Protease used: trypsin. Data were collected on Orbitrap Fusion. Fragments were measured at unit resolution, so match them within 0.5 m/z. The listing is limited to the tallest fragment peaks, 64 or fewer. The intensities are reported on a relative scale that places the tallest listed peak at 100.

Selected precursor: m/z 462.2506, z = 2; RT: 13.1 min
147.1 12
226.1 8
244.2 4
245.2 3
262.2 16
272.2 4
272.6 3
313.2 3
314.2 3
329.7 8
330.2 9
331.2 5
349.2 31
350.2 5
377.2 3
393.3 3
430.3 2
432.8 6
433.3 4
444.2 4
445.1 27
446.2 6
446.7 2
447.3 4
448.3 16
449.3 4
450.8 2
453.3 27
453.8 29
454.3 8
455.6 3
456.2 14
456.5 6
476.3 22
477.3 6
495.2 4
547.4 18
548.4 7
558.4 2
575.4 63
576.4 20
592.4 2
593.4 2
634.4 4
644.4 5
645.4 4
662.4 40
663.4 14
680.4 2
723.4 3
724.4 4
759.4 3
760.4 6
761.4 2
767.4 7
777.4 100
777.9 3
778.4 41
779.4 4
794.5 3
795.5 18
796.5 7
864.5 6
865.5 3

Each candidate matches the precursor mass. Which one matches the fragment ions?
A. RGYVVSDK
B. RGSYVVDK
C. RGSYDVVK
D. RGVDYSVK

A, sequence RGYVVSDK. b and y ions matched: 12 for A, 6 for B, 3 for C and 4 for D.

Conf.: 0.99
Identified fragments:
ion	m/z
y1	147.1
y2	262.2
y4	448.3
y5	547.4
y7	767.4
b3	377.2
b4	476.3
b5	575.4
b6	662.4
b7	777.4
y2-H2O	244.2
y4-H2O	430.3
b5-NH3	558.4
b6-H2O	644.4
b7-H2O	759.4
b7-NH3	760.4
a6	634.4
y3 or a3	349.2
precursor-H2O^2	453.3
y4 iso1	449.3
b4 iso1	477.3
y5 iso1	548.4
b5 iso1	576.4
b6 iso1	663.4
b7-NH3 iso1	761.4